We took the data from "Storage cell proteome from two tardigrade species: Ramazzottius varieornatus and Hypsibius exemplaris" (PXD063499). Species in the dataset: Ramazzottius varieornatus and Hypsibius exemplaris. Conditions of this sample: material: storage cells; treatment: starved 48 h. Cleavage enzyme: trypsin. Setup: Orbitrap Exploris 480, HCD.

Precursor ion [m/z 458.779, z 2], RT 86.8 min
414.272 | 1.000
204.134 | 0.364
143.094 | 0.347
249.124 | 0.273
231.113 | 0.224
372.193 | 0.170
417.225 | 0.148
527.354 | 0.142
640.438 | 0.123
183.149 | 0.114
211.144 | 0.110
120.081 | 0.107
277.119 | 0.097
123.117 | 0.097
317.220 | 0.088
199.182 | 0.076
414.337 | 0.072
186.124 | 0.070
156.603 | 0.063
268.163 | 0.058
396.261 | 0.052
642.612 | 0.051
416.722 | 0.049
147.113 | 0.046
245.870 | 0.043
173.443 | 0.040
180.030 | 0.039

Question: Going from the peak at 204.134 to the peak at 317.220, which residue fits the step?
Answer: The spacing comes out at 113.086. That corresponds to leucine or isoleucine (L/I), residue mass 113.084.

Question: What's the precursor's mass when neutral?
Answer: First m/z − 1.00728, then × 2: 915.543 Da.

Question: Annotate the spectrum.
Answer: 147.113 y1; 204.134 y2; 317.220 y3; 414.272 y4; 527.354 y5; 640.438 y6; 277.119 b2; 186.124 y2-18; 396.261 y4-18; 372.193 b3-18; 249.124 a2; 183.149 internal-IP-28; 211.144 internal-IP; 120.081 Imm-F

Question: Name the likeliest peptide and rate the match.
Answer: EFLIPIGK
Chance of being right: 99%
Lower-ranked matches: none close

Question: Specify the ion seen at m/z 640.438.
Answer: That peak, m/z 640.438, is y6: the last 6 residues (LIPIGK), charge 1+.

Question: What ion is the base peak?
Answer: The ion at m/z 414.272 is y4, corresponding to the last 4 residues (PIGK), charge 1+.

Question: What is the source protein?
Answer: Pyruvate dehydrogenase E1 component subunit beta (RvY_05319-1, A0A1D1UUL6, Ramazzottius varieornatus), residues 229 to 236.

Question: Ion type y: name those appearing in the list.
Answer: y1, y2, y3, y4, y5 and y6.